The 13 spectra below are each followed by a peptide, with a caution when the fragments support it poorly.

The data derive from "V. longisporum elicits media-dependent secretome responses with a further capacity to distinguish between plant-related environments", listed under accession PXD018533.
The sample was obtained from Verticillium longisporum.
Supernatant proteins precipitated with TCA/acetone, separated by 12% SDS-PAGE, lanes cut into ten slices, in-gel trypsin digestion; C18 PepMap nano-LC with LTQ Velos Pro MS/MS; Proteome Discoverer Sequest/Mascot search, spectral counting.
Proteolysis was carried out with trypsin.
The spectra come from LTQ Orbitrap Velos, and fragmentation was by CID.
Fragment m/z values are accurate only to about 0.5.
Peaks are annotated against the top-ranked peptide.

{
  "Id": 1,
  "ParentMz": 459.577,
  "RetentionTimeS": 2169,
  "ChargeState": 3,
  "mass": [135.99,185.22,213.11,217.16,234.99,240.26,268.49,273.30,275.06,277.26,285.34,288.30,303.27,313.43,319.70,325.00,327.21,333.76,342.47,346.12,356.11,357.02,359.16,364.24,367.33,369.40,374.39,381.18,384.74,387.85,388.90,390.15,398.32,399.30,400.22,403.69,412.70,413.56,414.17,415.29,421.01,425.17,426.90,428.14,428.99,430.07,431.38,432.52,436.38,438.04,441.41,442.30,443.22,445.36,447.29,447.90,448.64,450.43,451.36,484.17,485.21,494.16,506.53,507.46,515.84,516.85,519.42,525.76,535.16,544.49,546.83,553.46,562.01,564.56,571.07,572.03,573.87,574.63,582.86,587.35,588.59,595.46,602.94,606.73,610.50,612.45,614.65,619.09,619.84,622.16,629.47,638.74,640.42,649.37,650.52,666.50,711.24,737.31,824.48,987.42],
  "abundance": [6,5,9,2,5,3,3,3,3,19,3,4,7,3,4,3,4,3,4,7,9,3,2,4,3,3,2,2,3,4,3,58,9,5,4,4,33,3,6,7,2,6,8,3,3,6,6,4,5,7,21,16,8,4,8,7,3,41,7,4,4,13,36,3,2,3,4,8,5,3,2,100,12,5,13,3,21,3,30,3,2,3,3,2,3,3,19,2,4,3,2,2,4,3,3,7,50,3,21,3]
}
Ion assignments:
553.46: y4
390.15: y3
711.24: b7
412.70: b8(2+)
582.86: y10(2+)
573.87: y10-H2O(2+)
824.48: b8
277.26: y4(2+)
494.16: b9(2+)
356.11: b7(2+)
213.11: b2
426.90: y7(2+)
303.27: y2
666.50: y5
135.99: Y immonium
327.21: b3
640.42: b6
987.42: b9
737.31: y6
Candidates: {"VINPTN[Deamidated]ALYSQR": "80%", "VIN[Deamidated]PTNALYSQR": "10%"}
Measured neutral mass: 1375.709 Da

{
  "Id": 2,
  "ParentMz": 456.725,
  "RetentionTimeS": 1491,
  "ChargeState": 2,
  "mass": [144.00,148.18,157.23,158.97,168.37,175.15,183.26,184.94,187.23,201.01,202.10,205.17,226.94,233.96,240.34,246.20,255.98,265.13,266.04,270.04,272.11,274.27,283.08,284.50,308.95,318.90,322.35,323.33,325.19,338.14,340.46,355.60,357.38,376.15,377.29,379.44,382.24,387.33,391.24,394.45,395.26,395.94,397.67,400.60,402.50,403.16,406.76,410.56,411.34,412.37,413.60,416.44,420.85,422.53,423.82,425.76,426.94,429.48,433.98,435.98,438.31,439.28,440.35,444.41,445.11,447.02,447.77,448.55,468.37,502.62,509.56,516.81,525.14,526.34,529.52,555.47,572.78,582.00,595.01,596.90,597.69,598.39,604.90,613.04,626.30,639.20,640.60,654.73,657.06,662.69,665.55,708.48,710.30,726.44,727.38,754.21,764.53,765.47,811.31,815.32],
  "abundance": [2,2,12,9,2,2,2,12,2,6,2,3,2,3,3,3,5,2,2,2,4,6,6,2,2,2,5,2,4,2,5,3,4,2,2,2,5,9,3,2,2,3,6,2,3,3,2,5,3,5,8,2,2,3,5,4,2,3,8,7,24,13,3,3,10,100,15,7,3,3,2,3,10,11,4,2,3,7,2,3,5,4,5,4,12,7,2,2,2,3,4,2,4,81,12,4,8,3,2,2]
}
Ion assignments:
447.77: p-H2O(2+)
526.34: y5
387.33: b4
158.97: b2
274.27: b3
710.30: b7
246.20: a3
Candidates: {"TGDLDAHIA": "90%"}
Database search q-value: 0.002 | Measured neutral mass: 911.435 Da | Termini: one end was not made by the enzyme

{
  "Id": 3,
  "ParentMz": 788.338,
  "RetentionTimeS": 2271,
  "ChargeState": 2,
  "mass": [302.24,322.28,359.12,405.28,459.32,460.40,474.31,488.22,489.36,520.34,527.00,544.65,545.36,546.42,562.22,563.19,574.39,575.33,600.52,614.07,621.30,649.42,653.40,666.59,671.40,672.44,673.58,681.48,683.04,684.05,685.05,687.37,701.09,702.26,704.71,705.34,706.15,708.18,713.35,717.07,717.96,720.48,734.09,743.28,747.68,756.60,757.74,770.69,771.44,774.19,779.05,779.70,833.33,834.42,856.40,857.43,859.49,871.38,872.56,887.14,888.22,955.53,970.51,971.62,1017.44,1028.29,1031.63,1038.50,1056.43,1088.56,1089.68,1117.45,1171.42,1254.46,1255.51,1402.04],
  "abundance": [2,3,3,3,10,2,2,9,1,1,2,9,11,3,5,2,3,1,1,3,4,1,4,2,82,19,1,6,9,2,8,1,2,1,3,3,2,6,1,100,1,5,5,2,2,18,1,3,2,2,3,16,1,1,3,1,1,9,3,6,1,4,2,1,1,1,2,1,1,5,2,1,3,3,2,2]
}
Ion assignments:
671.40: y5
672.44: y5 13C
779.70: p-H2O(2+)
545.36: b6
459.32: y3
871.38: y7
488.22: b5
544.65: y9(2+)
1088.56: y9
653.40: y5-H2O
1254.46: b12
705.34: b7
322.28: y2
574.39: y4
546.42: b6 13C
872.56: y7 13C
359.12: b4
460.40: y3 13C
1089.68: y9 13C
1031.63: y8
666.59: y12(2+)
706.15: b7 13C
1255.51: b12 13C
489.36: b5 13C
1117.45: b11
575.33: y4 13C
Candidates: {"FN[Ammonia-loss]GGEGC[Carbamidomethyl]SIPDHFR": "70%"}
Measured neutral mass: 1574.661 Da

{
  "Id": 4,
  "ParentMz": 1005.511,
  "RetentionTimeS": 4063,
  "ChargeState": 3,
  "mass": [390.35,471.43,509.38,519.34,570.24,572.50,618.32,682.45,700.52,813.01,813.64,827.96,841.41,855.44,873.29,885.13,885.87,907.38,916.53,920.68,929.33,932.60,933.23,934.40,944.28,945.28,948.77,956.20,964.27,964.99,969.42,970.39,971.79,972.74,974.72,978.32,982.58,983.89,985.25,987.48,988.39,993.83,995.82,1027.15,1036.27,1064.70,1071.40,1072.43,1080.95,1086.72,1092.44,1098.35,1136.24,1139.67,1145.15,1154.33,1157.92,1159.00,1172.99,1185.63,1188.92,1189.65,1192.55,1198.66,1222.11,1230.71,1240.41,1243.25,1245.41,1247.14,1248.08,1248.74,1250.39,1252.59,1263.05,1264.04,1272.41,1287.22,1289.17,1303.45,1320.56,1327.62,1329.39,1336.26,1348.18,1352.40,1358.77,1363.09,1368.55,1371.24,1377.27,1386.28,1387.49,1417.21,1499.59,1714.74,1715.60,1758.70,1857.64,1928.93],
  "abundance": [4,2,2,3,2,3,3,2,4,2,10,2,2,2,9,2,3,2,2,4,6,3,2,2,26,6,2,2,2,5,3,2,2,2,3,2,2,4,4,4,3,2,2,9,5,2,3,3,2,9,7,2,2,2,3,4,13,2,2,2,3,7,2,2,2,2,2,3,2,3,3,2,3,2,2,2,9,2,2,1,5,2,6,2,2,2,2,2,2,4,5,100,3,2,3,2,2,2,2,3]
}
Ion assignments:
1386.28: b25(2+)
944.28: b8
1157.92: y10
813.64: y7
1086.72: y9
873.29: b7
1272.41: b23(2+)
1027.15: y19-H2O(2+)
945.28: b8 13C
1036.27: y19(2+)
920.68: b17-H2O(2+)
700.52: y6
572.50: y5
1928.93: b18
1145.15: y21(2+)
982.58: y8-NH3
1139.67: y10-H2O
682.45: y6-H2O
1159.00: y10 13C
Candidates: {"PVWLTEFAPLSEDDSAVASWIQTNIPK": "99%"}
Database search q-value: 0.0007 | Measured neutral mass: 3013.511 Da

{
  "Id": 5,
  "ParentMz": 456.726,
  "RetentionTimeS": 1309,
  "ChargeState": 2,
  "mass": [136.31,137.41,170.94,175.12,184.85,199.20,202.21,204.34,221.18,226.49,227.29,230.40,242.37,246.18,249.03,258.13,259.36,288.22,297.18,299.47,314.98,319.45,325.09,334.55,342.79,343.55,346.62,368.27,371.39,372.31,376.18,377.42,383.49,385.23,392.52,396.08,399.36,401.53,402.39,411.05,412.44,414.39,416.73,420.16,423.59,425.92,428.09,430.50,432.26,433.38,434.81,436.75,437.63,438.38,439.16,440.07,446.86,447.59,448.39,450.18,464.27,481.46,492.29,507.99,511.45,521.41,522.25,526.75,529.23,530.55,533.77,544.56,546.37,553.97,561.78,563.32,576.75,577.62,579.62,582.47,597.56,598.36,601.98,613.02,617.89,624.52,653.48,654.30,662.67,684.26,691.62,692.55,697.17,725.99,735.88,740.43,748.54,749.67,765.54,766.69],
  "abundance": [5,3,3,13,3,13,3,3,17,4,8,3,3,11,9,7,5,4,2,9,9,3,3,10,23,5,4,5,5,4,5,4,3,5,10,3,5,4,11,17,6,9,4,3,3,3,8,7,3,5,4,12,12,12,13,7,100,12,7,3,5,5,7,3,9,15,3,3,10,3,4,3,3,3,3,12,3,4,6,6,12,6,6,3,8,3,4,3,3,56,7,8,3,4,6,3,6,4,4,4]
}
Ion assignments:
221.18: b2
447.59: p-H2O(2+)
529.23: y5
314.98: y3
414.39: y4
Candidates: {"YGYN[Deamidated]VPAK": "75%"}
Measured neutral mass: 911.437 Da

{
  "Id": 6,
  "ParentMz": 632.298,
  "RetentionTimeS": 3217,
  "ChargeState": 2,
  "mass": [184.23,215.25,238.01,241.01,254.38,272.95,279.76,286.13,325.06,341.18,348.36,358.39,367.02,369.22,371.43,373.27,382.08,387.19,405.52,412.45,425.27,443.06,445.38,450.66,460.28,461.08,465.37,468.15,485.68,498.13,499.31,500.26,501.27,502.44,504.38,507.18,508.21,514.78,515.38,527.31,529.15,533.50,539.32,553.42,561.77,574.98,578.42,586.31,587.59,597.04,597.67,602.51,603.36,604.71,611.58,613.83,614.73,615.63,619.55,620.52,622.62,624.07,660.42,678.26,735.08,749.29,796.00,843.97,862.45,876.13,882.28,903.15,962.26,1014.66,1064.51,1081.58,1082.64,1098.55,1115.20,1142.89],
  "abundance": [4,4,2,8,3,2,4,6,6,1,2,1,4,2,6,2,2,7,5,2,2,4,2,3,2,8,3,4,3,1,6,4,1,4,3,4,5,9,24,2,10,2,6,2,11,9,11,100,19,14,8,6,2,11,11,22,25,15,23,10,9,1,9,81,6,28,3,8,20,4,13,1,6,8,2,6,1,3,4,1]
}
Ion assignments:
586.31: y5
678.26: b6
749.29: y6
515.38: b5
862.45: y7
882.28: b8
529.15: y4
660.42: b6-H2O
735.08: b7
Candidates: {"SDAQLYGFTVY": "99%"}
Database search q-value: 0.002 | Measured neutral mass: 1262.581 Da | Termini: one end was not made by the enzyme

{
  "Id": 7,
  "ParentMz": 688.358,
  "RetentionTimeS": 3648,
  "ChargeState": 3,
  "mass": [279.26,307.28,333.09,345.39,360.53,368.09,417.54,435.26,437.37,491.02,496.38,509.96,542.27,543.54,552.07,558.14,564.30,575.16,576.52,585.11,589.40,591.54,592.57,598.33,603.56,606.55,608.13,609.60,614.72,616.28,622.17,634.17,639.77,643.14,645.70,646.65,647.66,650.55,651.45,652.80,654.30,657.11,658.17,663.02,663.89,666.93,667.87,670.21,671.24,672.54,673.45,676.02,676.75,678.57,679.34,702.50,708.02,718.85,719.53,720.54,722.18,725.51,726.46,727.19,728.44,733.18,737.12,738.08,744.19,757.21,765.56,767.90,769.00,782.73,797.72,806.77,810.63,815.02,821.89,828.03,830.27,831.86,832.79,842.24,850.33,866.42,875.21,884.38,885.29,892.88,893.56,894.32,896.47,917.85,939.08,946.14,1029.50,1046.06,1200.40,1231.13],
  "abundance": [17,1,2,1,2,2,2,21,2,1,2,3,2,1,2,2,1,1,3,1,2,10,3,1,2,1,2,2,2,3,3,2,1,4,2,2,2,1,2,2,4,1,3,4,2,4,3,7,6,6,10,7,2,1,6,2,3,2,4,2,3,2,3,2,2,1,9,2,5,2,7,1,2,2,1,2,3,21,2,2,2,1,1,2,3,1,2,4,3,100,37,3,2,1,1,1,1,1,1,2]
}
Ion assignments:
892.88: b16(2+)
435.26: y3
815.02: b15(2+)
279.26: y2
591.54: y5
737.12: b13(2+)
765.56: b14(2+)
672.54: b6-H2O
744.19: y13(2+)
719.53: y6
592.57: y5 13C
720.54: y6 13C
Candidates: {"FSDNLLENLGQLQGVRPY": "55%"}
Measured neutral mass: 2062.052 Da

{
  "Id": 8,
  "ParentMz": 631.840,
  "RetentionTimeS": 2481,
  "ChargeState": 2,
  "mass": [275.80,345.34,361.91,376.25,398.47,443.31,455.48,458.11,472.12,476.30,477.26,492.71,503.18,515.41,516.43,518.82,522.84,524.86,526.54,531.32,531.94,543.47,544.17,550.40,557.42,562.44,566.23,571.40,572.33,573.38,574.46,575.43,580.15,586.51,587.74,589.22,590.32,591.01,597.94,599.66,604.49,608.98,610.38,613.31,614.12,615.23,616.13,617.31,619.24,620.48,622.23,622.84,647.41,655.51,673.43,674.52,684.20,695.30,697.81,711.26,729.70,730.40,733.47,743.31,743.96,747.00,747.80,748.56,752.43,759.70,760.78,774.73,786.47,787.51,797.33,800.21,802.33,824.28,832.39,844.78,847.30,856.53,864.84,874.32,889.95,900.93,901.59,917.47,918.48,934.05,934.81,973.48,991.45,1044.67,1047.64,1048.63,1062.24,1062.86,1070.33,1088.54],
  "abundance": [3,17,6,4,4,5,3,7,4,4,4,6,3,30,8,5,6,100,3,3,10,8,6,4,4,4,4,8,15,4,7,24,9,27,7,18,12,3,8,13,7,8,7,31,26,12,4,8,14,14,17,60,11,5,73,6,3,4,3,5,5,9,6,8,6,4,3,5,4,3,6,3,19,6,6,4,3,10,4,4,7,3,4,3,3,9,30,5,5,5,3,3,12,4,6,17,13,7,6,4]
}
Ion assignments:
524.86: y10(2+)
673.43: y7
622.84: p-H2O(2+)
515.41: y5
901.59: y9
586.51: y6
575.43: y11(2+)
786.47: y8
345.34: y3
1048.63: y10
572.33: b5-H2O
590.32: b5
730.40: b7-H2O
516.43: y5 13C
674.52: y7 13C
655.51: y7-H2O
477.26: b4
1088.54: b11
562.44: a5
Candidates: {"ITM[Oxidation]N[Deamidated]LSAGLGIR": "99%"}
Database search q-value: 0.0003 | Measured neutral mass: 1261.665 Da

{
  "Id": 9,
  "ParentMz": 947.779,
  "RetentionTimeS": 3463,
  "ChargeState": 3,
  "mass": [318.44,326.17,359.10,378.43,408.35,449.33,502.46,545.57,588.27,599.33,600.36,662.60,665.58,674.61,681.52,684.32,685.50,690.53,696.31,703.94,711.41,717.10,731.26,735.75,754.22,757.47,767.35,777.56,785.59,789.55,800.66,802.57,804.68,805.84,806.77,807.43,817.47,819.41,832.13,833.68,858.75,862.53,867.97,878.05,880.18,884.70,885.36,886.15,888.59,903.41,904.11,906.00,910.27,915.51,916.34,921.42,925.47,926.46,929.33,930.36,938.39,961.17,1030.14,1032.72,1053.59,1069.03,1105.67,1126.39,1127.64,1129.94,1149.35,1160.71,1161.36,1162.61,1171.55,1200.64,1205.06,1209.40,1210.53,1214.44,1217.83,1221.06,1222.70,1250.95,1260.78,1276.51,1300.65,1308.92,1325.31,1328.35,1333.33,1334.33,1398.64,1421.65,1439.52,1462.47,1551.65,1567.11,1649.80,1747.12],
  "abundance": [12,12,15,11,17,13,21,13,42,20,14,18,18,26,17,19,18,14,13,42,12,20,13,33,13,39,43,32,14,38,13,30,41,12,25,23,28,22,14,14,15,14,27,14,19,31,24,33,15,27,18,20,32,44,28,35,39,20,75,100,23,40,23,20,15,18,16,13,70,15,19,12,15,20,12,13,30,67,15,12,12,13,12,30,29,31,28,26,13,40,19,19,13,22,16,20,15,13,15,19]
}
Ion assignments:
1127.64: b23(2+)
767.35: b18(2+)
588.27: y5
804.68: b9
961.17: b21(2+)
921.42: y7
735.75: y6
1276.51: b26(2+)
867.97: b20(2+)
1334.33: b27(2+)
408.35: b5
690.53: y11(2+)
862.53: y15(2+)
1325.31: b27-H2O(2+)
696.31: b16(2+)
1217.83: y23(2+)
805.84: b9 13C
Candidates: {"APPAAPSPDAGADTTAAASNWWFANIDR": "90%"}
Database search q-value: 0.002 | Measured neutral mass: 2840.315 Da | Termini: one end was not made by the enzyme

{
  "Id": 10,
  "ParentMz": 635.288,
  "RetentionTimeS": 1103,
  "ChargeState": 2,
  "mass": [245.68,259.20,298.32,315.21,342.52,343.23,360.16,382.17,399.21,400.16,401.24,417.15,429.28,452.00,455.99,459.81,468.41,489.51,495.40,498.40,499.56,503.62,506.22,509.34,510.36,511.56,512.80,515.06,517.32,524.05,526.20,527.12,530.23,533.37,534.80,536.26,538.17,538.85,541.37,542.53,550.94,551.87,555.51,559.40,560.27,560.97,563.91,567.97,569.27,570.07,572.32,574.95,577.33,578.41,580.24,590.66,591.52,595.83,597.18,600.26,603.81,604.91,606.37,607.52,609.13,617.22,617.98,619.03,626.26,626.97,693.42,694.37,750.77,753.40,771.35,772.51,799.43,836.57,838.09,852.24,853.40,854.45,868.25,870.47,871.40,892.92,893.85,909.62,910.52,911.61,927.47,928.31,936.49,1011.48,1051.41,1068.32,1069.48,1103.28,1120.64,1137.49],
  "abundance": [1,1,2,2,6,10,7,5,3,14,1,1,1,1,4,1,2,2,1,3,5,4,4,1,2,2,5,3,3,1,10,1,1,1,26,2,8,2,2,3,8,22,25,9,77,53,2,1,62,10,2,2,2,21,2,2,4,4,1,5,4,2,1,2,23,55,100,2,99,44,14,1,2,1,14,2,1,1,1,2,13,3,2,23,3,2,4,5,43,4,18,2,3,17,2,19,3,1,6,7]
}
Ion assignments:
626.26: p-H2O(2+)
560.27: b6-NH3 or b12-H2O(2+)
569.27: b12(2+) or y12-H2O(2+)
617.22: b7-NH3
910.52: y9
534.80: y11(2+)
870.47: b9
578.41: y12(2+)
927.47: b10
1011.48: y10
693.42: y7
400.16: b5-NH3 or y4
771.35: b8
853.40: y8
343.23: y3
360.16: b4
382.17: y4-H2O
911.61: y9 13C
854.45: y8 13C
871.40: b9 13C
399.21: b5-H2O
577.33: b6
1051.41: y11-NH3
928.31: b10 13C
772.51: b8 13C
694.37: y7 13C
Candidates: {"NSGTGC[Carbamidomethyl]GHVGPIN": "99%"}
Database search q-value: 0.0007 | Measured neutral mass: 1268.561 Da | Termini: one end was not made by the enzyme

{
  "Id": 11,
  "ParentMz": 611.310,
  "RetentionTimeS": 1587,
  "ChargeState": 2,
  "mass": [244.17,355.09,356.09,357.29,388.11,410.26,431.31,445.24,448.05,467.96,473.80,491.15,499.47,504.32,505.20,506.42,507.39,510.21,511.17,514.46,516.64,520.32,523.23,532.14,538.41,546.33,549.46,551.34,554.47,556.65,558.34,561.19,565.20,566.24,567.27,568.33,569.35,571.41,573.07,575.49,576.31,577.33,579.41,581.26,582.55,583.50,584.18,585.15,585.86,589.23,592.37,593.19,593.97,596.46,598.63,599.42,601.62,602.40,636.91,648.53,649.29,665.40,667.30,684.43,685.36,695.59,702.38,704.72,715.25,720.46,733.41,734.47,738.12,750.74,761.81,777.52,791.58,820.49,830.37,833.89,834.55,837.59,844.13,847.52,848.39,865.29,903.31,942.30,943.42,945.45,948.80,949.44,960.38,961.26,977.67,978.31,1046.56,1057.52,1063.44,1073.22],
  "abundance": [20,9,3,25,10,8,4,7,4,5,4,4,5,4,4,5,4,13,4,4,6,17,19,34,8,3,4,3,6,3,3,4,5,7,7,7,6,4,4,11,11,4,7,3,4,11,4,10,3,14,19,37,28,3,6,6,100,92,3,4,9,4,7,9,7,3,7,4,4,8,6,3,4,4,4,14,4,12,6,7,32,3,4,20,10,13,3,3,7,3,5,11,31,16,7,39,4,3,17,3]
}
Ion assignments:
978.31: b10
532.14: y10(2+)
834.55: y8
960.38: b10-H2O
357.29: y3
244.17: y2
1063.44: y10
520.32: y4
961.26: b10-H2O 13C
777.52: y7
865.29: b9
949.44: y9
388.11: b4
585.15: b7-H2O
684.43: b8-H2O
720.46: y6
445.24: b5
1046.56: y10-NH3
1057.52: b11-H2O
Candidates: {"SANN[Deamidated]GGTVYLPK": "90%", "SAN[Deamidated]NGGTVYLPK": "5%"}
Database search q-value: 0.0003 | Measured neutral mass: 1220.605 Da

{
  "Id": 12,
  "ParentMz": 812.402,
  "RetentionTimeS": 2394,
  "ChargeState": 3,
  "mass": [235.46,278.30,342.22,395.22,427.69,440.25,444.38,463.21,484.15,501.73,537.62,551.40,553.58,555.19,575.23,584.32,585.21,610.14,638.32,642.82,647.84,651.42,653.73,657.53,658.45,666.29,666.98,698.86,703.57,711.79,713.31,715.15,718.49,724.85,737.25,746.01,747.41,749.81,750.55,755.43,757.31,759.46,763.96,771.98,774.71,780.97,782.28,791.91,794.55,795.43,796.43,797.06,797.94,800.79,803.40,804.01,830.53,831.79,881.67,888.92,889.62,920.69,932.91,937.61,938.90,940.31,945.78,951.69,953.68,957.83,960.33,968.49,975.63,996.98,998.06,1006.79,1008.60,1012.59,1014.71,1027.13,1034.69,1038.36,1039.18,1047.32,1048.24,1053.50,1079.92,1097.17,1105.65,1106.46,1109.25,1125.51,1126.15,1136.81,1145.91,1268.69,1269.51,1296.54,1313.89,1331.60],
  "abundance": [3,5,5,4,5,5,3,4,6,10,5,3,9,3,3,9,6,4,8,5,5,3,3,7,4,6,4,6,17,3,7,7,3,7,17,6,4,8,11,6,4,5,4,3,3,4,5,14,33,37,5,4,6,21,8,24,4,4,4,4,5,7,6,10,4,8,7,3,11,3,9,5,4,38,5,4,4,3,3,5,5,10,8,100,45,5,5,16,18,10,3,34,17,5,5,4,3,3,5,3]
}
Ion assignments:
1047.32: y19(2+)
996.98: y18(2+)
795.43: y14-H2O(2+)
1125.51: y21(2+)
1105.65: y11
703.57: y13(2+)
737.25: y7
1097.17: y20(2+)
953.68: y17(2+)
1106.46: y11 13C
937.61: y9
553.58: y11(2+)
584.32: b11(2+)
749.81: b14(2+)
889.62: y16(2+)
342.22: b4
1268.69: y12
1269.51: y12 13C
1012.59: b10-H2O
Candidates: {"NAGVTSQGLW[Oxidation]HYPASITDTATTK": "65%"}
Measured neutral mass: 2434.184 Da

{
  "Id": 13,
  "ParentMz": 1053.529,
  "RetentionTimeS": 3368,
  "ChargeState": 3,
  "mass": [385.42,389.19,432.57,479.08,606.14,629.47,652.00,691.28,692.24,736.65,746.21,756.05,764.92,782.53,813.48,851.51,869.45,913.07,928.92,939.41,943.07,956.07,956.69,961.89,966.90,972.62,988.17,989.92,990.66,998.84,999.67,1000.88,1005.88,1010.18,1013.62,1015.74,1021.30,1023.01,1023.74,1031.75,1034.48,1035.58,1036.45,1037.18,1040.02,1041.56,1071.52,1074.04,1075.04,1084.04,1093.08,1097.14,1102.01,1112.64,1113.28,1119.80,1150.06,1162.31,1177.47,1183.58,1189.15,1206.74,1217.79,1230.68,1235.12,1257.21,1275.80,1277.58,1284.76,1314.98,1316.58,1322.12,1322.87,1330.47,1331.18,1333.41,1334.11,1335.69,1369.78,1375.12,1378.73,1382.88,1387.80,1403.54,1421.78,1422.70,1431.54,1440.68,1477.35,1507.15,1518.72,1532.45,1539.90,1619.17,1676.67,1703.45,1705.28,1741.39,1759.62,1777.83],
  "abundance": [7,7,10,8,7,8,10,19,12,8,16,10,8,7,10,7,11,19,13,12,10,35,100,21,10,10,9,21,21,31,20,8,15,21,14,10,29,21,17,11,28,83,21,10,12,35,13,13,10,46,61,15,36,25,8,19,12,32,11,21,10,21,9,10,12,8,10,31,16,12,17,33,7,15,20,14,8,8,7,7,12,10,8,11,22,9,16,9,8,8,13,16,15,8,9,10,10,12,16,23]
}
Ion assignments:
956.69: y9
1093.08: b22-H2O(2+)
1102.01: b22(2+)
1322.12: y26-H2O(2+)
1162.31: b10
1277.58: b11
998.84: y21(2+)
1112.64: y11
1777.83: b17
1421.78: b13
1183.58: y12
1331.18: y26(2+)
913.07: y19(2+)
1316.58: b12-H2O
1284.76: y13
1539.90: y16
1518.72: b14
869.45: y18(2+)
1403.54: b13-H2O
1676.67: b16
1422.70: b13 13C
1507.15: b30(2+)
479.08: y9(2+)
1387.80: y27(2+)
385.42: b4
Candidates: {"N[Deamidated]GIVIEQDYEN[Deamidated]GSPTGTPTAGVPITGLTINK": "75%", "N[Deamidated]GIVIEQ[Deamidated]DYENGSPTGTPTAGVPITGLTINK": "20%"}
Measured neutral mass: 3157.565 Da